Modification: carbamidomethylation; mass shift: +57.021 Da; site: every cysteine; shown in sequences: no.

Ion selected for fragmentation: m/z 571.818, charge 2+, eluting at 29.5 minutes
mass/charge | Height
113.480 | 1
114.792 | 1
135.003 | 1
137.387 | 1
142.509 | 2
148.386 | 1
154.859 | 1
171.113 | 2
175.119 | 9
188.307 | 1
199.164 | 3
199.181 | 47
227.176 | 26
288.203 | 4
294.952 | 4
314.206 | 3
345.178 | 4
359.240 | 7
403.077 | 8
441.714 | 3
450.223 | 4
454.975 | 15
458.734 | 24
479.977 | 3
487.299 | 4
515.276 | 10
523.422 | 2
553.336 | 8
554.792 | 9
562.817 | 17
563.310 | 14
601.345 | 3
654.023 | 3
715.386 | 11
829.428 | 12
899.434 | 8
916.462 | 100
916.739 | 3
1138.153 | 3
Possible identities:
1. LLSNNNQALR 99%
Molecular formula: C47H83N17O16; Cleavages seen: 9 of 9; Protein: Ras GTPase-activating protein-binding protein 1 (G3BP1, Q13283); Protein positions: 97-106; Protein's organism: Homo sapiens; Precursor neutral mass: 1141.621 Da
Peak assignments: 175.119 [y1], 199.181 [a2], 227.176 [b2], 288.203 [y2], 314.206 [b3], 359.240 [y3], 450.223 [y8-NH3^2+], 458.734 [y8^2+], 487.299 [y4], 515.276 [y9^2+], 562.817 [prec-H2O^2+], 563.310 [prec-NH3^2+], 601.345 [y5], 715.386 [y6], 829.428 [y7], 899.434 [y8-NH3], 916.462 [y8]

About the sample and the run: Species sampled: Homo sapiens. Fragmentation mode: HCD.